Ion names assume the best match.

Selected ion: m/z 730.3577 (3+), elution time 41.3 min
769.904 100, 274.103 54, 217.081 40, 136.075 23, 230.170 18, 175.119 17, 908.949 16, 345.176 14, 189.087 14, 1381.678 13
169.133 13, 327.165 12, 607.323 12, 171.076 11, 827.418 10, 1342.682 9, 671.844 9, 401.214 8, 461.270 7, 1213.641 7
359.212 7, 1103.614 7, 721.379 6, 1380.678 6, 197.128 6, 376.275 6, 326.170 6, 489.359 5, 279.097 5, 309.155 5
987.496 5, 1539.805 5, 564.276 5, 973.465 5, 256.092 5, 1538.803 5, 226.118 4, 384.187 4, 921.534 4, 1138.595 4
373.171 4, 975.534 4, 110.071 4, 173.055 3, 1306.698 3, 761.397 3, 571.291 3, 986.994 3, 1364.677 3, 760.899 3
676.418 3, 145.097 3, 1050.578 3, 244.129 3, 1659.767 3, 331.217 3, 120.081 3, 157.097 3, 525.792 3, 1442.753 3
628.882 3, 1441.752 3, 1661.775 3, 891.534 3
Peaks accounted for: y_1 +R at 175.119, y_3 +PE at 401.214, y_4 +Y at 564.276, y_5 +K[+229.1629] at 921.534, y_5²⁺ at 461.270, y_6 +E at 1050.578, y_6²⁺ at 525.792, y_7 +Y at 1213.641, y_7²⁺ at 607.323, y_8 +E at 1342.682, y_8²⁺ at 671.844, y_9 +V at 1441.752, y_9²⁺ at 721.379, y_10 +P at 1538.803, y_10²⁺ at 769.904, y_11²⁺ +D at 827.418, y_12²⁺ +Y at 908.949, y_14²⁺ +GV at 986.994, b_2 +TD at 217.081, b_3 +G at 274.103, b_4 +V at 373.171, y_3-NH3 at 384.187, y_10-H2O²⁺ at 760.899, y_10-NH3²⁺ at 761.397, b_3-H2O at 256.092, a_2 at 189.087, a_4 at 345.176, internal GV at 157.097, internal PV-CO at 169.133, internal DG at 173.055, internal PV at 197.128, internal YD at 279.097, internal PVE at 326.170, internal PVEYEK[+229.1629] at 975.534, Imm-Y at 136.075, tag ion at 230.170, y_14²⁺ M+1 at 987.496, y_9 M+1 at 1442.753, y_10 M+1 at 1539.805
Candidate peptides:
* TDGVYDPVEYEK[+229.1629]YPER 99%
Modifications: a TMT 6/10/11-plex tag on K12
Molecular formula: C96[13C]4H146N21[15N]O33
Intensity explained: 79%
Cleavages seen: 13 of 15
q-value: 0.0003
Protein's organism: Mus musculus
Neutral mass: 2188.051 Da
Residues the ladder does not order: T1-D2, P14-E15

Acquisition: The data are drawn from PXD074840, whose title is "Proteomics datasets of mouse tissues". The sample derives from Mus musculus. Sample details: strain: C57BL/6N; sex: male and female mixed in TMT set. Proteins were digested with trypsin. MS instrument: Orbitrap Exploris 240 | fragmentation: HCD.